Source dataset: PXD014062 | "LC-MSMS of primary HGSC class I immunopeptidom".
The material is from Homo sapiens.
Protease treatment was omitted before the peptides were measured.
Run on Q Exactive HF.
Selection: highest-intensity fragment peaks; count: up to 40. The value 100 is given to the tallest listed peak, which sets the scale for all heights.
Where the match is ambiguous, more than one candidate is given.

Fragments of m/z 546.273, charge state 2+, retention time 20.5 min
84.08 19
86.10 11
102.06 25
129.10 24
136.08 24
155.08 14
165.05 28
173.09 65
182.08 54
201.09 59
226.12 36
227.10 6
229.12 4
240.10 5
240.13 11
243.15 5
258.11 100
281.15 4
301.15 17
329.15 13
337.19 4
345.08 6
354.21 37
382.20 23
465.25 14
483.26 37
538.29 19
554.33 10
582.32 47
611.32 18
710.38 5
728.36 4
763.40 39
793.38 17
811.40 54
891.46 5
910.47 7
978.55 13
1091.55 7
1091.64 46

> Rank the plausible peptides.
AEGAPQKEVY
Certainty: firm, 99%

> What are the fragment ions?
84.08 is immonium K-NH3, 102.06 is immonium E, 136.08 is immonium Y, 173.09 is a(2), 182.08 is y(1), 201.09 is b(2), 226.12 is int. PQ, 229.12 is int. EV, 240.10 is b(3)-H2O, 258.11 is b(3), 281.15 is y(2), 301.15 is a(4), 329.15 is b(4), 354.21 is int. PQK, 382.20 is y(6)^2, 483.26 is int. PQKE, 538.29 is y(4), 582.32 is int. PQKEV, 763.40 is y(6), 793.38 is b(8)-H2O, 811.40 is b(8), 891.46 is y(8), 910.47 is b(9)

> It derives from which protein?
Phosphatidylinositol 5-phosphate 4-kinase type-2 gamma (PIP4K2C, Q8TBX8), residues 359 to 368.

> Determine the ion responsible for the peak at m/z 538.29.
Peak m/z 538.29 -> y(4): the last 4 residues (KEVY), charge 1+.

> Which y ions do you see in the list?
y1, y2, y4, y6 and y8.